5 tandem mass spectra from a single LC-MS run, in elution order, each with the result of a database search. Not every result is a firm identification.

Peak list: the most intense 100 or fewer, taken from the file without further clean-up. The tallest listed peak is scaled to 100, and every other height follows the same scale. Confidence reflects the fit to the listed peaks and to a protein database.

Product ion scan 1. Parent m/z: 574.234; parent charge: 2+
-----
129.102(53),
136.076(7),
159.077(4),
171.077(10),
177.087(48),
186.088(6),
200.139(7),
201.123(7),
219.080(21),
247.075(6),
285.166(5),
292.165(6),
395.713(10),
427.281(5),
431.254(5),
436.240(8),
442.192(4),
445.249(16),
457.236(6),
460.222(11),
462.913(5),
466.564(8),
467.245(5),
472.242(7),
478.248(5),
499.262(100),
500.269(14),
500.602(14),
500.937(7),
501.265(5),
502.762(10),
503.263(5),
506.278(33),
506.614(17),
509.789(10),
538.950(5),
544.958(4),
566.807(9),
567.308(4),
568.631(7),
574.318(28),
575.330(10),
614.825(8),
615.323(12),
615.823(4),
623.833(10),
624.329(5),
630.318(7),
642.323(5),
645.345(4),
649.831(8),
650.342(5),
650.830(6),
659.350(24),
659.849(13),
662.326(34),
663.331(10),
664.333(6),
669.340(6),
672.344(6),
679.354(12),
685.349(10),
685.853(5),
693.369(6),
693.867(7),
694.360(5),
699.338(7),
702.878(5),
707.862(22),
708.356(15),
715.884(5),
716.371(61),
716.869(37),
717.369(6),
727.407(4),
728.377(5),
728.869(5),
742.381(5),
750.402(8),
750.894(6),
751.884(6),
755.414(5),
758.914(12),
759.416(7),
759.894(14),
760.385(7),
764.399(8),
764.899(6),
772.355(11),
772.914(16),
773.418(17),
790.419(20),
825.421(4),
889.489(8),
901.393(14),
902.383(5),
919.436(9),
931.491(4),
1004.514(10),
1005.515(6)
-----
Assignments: y1-18 129.102, a2 219.080, y8 901.393, y7 772.355, imm. Y 136.076, b2 247.075, y2-18 292.165, y6 669.340, y8-18(2+) 442.192
Rank 1: DMECACGKYK (prob. 0.90)
Molecular formula: C46H74N12O16S3
From protein: DNA-directed RNA polymerase subunit beta' (rpoC, B2UQY1)
Measured neutral mass: 1146.453 Da

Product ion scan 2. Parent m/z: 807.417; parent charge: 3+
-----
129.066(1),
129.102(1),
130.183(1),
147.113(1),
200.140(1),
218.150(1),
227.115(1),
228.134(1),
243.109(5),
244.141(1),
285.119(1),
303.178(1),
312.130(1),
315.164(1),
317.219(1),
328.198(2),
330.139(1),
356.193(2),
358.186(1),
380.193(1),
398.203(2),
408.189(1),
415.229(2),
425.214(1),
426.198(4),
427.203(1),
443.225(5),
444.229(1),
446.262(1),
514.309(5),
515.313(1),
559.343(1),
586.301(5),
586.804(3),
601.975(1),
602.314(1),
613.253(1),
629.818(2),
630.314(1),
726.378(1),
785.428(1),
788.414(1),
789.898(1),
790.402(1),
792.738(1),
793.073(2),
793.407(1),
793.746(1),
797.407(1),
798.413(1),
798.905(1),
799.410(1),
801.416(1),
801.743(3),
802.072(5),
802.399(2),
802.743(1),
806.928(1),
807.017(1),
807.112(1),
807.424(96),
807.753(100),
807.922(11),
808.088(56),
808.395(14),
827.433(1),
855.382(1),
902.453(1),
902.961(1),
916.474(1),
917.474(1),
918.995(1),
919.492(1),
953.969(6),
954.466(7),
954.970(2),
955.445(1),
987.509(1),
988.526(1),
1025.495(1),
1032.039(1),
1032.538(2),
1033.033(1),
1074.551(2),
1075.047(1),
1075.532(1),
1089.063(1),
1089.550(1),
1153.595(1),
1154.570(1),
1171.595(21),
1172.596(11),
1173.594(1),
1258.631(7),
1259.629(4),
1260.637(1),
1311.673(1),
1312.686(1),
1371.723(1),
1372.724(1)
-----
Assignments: precursor(3+) M+1 807.753, precursor(3+) 807.424, precursor(3+) M+2 808.088, b16(2+) M+1 954.466, b16(2+) 953.969, y4 514.309, precursor-17(3+) M+1 802.072, precursor-17(3+) 801.743, b16(2+) M+2 954.970, y17(2+) M+1 1032.538, y4 M+1 515.313, b13-18(2+) 788.414, y6 726.378, y17(2+) 1032.039, y18(2+) 1089.063, y17(2+) M+2 1033.033, b13(2+) 797.407, y15(2+) 918.995, precursor-18(3+) 801.416, y15(2+) M+1 919.492, y7 827.433, b2-17 227.115, b3 358.186, b2 244.141
Rank 1: SRNPEAYRELYTITPDKNPR (prob. 0.99)
Molecular formula: C105H166N32O34
From protein: Aconitate hydratase (Amuc_0904, B2UQK1)
Measured neutral mass: 2419.229 Da
Probably mixed in: GANLSPSAQNDLEVAK, 2+, precursor 807.41. Ions: b2 129.066, y1 147.113, y2 218.150, b3 243.109, y3 317.219, b4 356.193, b5 443.225, y4 446.262, y5 559.343, y8 916.474, y9 987.509, y10 1074.551, y11 1171.595, y12 1258.631, y13 1371.723

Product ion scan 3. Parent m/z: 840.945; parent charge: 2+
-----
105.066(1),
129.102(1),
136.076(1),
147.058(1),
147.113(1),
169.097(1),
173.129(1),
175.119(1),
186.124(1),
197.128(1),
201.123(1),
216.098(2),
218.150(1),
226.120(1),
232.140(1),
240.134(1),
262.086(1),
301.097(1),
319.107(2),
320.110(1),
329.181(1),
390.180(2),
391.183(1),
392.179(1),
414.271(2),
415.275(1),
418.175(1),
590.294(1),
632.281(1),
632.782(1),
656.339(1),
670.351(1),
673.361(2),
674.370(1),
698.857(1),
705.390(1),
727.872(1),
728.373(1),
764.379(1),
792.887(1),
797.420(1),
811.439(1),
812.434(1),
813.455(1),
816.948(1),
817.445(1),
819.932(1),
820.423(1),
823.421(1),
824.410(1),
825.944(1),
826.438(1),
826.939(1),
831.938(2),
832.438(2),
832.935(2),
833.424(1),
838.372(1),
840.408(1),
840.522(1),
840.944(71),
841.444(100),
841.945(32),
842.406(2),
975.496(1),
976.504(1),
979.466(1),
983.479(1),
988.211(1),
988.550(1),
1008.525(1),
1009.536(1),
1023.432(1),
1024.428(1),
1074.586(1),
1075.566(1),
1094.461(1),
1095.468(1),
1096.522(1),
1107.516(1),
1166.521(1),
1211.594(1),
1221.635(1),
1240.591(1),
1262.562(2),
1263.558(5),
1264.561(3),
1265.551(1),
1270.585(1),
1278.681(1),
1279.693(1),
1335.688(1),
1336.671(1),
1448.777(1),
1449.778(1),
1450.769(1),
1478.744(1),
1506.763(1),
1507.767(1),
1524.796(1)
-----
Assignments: precursor(2+) M+1 841.444, precursor(2+) 840.944, precursor(2+) M+2 841.945, y7 673.361, precursor-18(2+) M+1 832.438, precursor-18(2+) M+2 832.935, b2 216.098, precursor-18(2+) 831.938, y1 175.119, y13-17 1335.688, y9-17 975.496, b9 1008.525, y7 M+1 674.370, b15 M+1 1507.767, y8-17 812.434, y9-17 M+1 976.504, b9 M+1 1009.536, y14-17 M+1 1449.778, b15 1506.763, imm. Y 136.076, y7-17 656.339, y11-17 1221.635, b3 329.181, b6 590.294, y14-17 1448.777, y15(2+) 797.420, y14-17 M+2 1450.769
Rank 1: SQLGGFVYRPGVSSAR (prob. 0.99)
Molecular formula: C74H117N23O22
From protein: Cycloartenol synthase-like protein (Amuc_0525, B2UNZ3)
Measured neutral mass: 1679.875 Da

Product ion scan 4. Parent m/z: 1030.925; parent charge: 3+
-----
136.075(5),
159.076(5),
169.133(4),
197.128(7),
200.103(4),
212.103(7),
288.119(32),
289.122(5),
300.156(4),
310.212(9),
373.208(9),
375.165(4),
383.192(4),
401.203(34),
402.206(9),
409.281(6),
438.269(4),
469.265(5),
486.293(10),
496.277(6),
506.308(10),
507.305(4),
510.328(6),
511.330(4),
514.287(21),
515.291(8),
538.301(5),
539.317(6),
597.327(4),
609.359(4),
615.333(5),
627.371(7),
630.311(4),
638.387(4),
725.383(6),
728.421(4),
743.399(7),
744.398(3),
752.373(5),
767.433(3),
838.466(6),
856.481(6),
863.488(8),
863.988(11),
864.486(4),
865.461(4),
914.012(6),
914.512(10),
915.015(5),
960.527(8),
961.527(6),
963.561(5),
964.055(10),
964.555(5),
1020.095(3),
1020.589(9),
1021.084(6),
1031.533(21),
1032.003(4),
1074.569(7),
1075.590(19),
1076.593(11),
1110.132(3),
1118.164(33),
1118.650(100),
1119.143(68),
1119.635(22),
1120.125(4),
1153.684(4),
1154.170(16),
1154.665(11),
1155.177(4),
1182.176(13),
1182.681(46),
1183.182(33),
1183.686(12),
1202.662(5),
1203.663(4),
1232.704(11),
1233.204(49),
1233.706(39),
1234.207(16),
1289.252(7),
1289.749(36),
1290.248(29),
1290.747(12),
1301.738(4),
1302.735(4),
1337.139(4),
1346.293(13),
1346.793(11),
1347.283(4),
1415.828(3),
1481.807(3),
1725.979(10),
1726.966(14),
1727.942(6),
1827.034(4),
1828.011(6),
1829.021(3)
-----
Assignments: b4 401.203, y20(2+) 1118.164, b3 288.119, b5 514.287, y22(2+) 1182.176, y23(2+) 1232.704, y15 1725.979, y16(2+) M+1 914.512, y4 506.308, a5 486.293, internal PVI 310.212, a4 373.208, b4 M+1 402.206, y8 960.527, y7 863.488, b5 M+1 515.291, y9 1074.569, b6 627.371, y24(2+) 1289.252, internal PVIVT 510.328, b9 856.481, b5-18 496.277, y16(2+) 914.012, y8 M+1 961.527, internal PVIV 409.281, b9-18 838.466, b2 159.076, y16(2+) M+2 915.015, b3 M+1 289.122, y10 1202.662, y10 M+1 1203.663, y21(2+) 1153.684, y7 M+1 864.486, y11 1301.738, y11 M+1 1302.735, b4-18 383.192, internal GEI 300.156, b6-18 609.359, internal PVIVT M+1 511.330, b7 728.421, y16 1827.034, b8-18 767.433, y18(2+) 1020.095
Rank 1: TGEIILTGAPVIVTPDVIVKNPNKDAFIR (prob. 0.99)
Molecular formula: C141H236N36O41
From protein: Organic solvent tolerance-like N-terminal domain-containing protein (Amuc_0678, B2UPY0)
Measured neutral mass: 3089.753 Da

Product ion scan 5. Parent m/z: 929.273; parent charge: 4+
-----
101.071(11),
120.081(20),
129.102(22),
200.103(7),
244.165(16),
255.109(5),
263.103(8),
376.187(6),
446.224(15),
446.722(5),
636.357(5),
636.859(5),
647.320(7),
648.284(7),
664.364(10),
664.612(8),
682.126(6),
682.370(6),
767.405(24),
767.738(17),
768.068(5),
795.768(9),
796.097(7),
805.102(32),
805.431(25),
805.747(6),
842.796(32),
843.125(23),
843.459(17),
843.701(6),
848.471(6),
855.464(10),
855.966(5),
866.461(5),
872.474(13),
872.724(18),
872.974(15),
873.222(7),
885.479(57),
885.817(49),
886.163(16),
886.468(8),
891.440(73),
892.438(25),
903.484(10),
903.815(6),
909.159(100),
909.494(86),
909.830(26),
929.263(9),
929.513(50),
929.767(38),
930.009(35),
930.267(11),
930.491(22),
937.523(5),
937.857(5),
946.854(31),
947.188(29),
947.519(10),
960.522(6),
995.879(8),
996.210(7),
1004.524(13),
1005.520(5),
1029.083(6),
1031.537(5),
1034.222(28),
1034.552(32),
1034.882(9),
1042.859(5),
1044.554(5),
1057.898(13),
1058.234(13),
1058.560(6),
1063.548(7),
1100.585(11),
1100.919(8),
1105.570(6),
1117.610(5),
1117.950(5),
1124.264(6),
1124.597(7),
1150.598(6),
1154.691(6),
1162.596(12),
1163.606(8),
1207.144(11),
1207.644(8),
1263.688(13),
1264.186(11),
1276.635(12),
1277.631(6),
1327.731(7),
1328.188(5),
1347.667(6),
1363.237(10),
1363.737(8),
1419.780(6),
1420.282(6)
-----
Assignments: imm. F 120.081, y30(4+) M+1 872.724, y30(4+) M+2 872.974, y30(4+) 872.474, y19(2+) 1100.585, imm. Q 101.071, precursor(4+) 929.263, y30(4+) M+3 873.222, y11(2+) M+1 636.859, y15(2+) 866.461, y11(2+) 636.357
Rank 1: KVHFIDGRLPHTLLLEIFTPDGIGTEIIREQR (prob. 0.60)
Measured neutral mass: 3713.063 Da

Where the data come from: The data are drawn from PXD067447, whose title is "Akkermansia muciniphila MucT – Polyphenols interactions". Derived from Akkermansia muciniphila ATCC BAA-835. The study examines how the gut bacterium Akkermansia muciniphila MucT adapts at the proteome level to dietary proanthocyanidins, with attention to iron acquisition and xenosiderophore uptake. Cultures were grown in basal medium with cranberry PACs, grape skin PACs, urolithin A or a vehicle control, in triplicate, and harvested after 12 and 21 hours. Recorded for this sample: strain: MucT (ATCC BAA-835); material: cells; medium: basal medium; treatment: vehicle control; time: 12 h. The protease used was trypsin. Peptides were fragmented with HCD and the spectra were recorded on Orbitrap Exploris 480.